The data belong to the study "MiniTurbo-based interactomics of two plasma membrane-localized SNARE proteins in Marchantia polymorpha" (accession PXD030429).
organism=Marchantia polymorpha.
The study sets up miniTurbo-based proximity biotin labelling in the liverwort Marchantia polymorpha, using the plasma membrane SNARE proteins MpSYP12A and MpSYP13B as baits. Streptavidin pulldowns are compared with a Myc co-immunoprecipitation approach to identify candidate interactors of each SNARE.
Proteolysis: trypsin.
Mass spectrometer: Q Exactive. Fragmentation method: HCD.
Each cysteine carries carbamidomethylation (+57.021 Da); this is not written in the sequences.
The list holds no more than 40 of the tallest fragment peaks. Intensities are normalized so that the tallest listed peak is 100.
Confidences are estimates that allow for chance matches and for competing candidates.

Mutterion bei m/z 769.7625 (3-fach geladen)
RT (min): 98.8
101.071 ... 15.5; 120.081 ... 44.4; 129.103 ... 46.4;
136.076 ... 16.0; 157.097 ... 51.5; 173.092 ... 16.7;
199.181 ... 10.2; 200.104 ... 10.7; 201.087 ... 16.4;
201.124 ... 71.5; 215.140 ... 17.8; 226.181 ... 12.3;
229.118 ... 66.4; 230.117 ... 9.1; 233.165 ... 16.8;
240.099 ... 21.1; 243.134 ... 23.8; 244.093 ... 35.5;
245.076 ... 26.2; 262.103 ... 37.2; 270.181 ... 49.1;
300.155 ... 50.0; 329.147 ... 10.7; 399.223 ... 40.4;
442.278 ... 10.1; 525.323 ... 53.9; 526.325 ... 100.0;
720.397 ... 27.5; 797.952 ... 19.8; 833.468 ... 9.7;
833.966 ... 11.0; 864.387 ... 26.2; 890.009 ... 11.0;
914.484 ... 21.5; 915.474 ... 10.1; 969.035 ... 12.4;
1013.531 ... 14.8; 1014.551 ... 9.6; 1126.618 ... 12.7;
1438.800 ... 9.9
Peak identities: 720.397 [y6], 914.484 [y8 +GH], 1013.531 [y9 +V], 1126.618 [y10 +L], 1438.800 [y13 +AQL], 797.952 [y15++ +GV], 833.468 [y16++ +A], 890.009 [y17++ +L], 969.035 [y19++ +GT], 229.118 [b2 +DL], 300.155 [b3 +A], 129.103 [y1-H2O], 833.966 [b18-H2O++], 201.124 [a2], 200.104 [int AAG], 270.181 [int LVG], 101.071 [Imm-Q], 120.081 [Imm-F]
Best hit: DLAAGTLAGVAQLLVGHPFDTIK - firm
Modifications: none
Molecular formula: C105H171N27O31
Theoretical neutral mass: 2306.2634 Da
Share of listed intensity explained: 47%
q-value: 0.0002
Order not shown by the fragments: D1-L2, G5-T6, G9-V10, A11-L13, G16-H17, P18-K23